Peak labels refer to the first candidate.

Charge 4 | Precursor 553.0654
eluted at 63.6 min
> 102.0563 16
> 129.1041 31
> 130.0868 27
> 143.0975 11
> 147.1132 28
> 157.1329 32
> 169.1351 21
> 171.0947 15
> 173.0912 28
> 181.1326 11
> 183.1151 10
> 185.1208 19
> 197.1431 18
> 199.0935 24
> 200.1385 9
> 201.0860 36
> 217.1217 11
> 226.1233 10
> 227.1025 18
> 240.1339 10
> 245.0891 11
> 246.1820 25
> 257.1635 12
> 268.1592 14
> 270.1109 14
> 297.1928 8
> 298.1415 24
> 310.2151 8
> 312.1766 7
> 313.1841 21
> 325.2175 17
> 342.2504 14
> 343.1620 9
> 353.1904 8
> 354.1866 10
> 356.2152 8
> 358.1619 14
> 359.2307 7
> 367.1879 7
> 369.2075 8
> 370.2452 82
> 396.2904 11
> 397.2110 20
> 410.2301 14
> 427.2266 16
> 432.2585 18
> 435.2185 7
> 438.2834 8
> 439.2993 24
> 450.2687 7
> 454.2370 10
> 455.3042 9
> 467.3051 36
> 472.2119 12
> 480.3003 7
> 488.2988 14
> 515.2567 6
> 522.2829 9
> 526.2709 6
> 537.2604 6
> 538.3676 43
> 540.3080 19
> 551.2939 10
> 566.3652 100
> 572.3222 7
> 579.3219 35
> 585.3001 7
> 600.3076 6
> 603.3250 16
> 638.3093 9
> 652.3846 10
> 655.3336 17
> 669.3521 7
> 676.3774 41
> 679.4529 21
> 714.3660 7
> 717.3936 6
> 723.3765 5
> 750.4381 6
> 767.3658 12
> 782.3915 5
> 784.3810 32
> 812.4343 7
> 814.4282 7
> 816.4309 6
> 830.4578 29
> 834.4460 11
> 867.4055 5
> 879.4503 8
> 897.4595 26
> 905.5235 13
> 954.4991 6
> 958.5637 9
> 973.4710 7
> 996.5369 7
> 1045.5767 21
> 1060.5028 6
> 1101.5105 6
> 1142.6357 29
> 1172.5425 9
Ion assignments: immonium E 102.0563 | y1-NH3+ 130.0868 | y1+ 147.1132 | b2-NH3+ 183.1151 | b2+ 200.1385 | b3-NH3+ 240.1339 | y2+ 246.1820 | b3+ 257.1635 | int. LPV 310.2151 | int. PSK 313.1841 | a4+ 342.2504 | int. NID 343.1620 | int. IDE 358.1619 | b4+ 370.2452 | int. PSKN 427.2266 | a5+ 439.2993 | b5-NH3+ 450.2687 | b5+ 467.3051 | y4+ 488.2988 | a6+ 538.3676 | b6+ 566.3652 | y5+ 603.3250 | b7+ 679.4529 | y7+ 830.4578 | y8+ 958.5637 | y19-H2O++ 996.5369 | y9+ 1045.5767 | y10+ 1142.6357
Top hit: KAGLPVLAESTPSKNIDEIVK
Confidence in the match: 0.99
PTMs: none; Formula: C98H169N25O32; Theoretical neutral mass: 2208.2365 Da; Precursor mass error: -1.8 ppm; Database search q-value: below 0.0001; Protein: Pyruvate carboxylase (Cgl0689, H7C7K2); Organism: Corynebacterium glutamicum
Likely interfering peptide: ALPEAVQDGTPFGTVR (3+, m/z 553.29): y4+ 432.2585 | y5+ 579.3219 | y6+ 676.3774 | y8+ 834.4460

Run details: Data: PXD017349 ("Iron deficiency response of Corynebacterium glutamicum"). The sample originates from Corynebacterium glutamicum ATCC 13032. Conditions of this sample: strain: ATCC 13032; genotype: wild type; material: cells; medium: glucose minimal medium; time: late exponential phase; treatment: regular iron; dose: 36 µM iron. The digest was prepared with trypsin. Instrument of acquisition: TripleTOF 6600.